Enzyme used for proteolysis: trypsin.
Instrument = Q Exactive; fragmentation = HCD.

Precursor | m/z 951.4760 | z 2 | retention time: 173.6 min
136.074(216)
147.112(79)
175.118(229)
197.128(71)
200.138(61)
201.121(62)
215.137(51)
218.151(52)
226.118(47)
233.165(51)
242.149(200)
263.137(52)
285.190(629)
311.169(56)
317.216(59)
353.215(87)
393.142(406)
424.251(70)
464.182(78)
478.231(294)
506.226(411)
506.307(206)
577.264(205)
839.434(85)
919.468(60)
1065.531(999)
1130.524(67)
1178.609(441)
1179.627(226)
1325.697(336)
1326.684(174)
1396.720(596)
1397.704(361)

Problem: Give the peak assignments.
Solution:
1065.531 y9
1396.720 y12
1178.609 y10
506.226 b5
393.142 b4
1325.697 y11
478.231 a5
175.118 y1
506.307 y4
577.264 b6
242.149 b3
839.434 y7

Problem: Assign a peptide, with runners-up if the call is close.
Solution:
* LGAC(triox)LAFLPEAFDFIAR	90%

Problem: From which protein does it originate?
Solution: Deaminated glutathione amidase (Nit1, Q8VDK1), residues 73 to 89.

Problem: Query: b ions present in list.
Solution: b3, b4, b5 and b6.

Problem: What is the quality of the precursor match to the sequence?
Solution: Using the theoretical m/z of 951.4769, one obtains an error of -1.0 ppm.